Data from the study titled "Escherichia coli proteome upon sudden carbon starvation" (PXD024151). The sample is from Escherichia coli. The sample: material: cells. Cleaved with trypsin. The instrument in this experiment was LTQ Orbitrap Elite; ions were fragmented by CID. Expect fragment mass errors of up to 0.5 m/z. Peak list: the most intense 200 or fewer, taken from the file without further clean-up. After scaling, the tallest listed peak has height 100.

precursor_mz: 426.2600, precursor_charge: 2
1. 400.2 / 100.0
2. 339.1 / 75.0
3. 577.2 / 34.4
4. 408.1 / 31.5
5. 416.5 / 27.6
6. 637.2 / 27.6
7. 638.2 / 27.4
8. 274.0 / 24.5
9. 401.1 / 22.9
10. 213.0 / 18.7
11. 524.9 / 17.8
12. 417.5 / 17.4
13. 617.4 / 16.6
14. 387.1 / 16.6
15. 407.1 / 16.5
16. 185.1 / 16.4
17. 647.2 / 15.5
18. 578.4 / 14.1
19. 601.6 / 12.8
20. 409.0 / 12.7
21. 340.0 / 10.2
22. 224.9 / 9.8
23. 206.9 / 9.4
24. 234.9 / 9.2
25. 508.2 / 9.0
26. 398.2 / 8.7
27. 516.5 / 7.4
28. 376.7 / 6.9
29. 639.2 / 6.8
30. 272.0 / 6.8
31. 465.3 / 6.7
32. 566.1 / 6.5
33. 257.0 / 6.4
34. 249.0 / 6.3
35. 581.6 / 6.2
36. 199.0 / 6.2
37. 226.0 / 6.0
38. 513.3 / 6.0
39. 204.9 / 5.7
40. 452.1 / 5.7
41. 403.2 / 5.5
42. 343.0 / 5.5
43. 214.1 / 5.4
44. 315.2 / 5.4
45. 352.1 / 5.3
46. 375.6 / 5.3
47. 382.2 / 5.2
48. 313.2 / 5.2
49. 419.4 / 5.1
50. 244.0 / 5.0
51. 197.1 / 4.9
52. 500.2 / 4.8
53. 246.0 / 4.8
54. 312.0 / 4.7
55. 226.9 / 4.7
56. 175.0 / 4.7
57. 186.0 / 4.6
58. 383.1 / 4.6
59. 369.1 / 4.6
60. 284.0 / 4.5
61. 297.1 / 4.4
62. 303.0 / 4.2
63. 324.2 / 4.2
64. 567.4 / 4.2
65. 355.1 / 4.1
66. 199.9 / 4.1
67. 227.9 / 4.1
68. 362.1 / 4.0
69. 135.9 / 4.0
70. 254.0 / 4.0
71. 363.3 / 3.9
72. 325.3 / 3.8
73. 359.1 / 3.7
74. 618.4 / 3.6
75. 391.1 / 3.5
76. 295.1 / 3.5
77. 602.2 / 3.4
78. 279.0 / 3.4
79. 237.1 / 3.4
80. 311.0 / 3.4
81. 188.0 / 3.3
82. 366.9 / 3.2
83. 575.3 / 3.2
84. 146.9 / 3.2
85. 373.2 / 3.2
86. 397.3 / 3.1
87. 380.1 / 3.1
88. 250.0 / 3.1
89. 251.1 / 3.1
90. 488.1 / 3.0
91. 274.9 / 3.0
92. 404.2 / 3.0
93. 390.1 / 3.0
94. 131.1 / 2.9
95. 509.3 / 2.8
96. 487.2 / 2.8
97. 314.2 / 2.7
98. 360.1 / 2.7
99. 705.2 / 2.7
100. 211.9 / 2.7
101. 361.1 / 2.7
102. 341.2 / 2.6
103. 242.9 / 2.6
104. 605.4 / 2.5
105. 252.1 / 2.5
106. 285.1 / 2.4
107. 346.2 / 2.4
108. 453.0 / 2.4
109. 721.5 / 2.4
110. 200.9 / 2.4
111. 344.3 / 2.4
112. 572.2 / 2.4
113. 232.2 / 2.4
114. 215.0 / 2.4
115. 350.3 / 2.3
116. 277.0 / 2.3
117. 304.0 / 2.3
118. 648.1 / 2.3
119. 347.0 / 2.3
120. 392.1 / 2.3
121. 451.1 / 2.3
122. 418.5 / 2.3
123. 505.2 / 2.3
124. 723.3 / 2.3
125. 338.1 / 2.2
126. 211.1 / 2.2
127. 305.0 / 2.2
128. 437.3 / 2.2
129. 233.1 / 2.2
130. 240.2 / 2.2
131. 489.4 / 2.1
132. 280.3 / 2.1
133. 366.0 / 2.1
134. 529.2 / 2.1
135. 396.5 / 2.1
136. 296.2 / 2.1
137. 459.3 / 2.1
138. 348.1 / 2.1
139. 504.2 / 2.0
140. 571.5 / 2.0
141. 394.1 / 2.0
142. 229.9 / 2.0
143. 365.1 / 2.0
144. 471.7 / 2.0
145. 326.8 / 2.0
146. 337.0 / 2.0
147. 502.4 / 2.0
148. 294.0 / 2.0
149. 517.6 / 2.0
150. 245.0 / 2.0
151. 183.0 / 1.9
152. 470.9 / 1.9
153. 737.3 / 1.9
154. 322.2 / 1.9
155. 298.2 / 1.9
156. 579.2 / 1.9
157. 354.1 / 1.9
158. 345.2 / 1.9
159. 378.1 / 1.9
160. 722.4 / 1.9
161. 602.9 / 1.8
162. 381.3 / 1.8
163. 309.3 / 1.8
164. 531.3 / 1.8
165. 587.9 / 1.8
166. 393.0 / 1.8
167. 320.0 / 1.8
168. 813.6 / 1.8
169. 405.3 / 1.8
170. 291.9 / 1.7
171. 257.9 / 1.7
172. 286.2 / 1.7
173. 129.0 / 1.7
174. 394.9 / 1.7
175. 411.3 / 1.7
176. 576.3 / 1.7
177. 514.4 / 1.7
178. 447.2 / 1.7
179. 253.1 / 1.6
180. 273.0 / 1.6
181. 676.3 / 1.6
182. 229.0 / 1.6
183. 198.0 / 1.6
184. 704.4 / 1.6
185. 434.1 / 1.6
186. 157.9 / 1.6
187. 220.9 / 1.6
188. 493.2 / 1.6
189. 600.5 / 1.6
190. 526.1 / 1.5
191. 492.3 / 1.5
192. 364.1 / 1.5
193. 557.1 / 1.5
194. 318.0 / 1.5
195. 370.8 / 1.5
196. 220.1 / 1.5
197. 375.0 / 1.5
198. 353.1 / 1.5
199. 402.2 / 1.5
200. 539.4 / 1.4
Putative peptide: (pyro)-QLNIPRK
ID confidence: 90%
Mods: cyclisation to pyroglutamate on the N-terminus
Chemical formula: C38H66N12O10
Calculated monoisotopic mass: 850.5025 Da
Mass error: +3.5 ppm
Cleavages seen: 3 of 6
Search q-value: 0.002
Order taken from the database: Q1-L2, P5-K7
Interpreted peaks: 400.2 [y3] | 339.1 [b3] | 401.1 [y3 13C] | 224.9 [b2] | 206.9 [b2-H2O]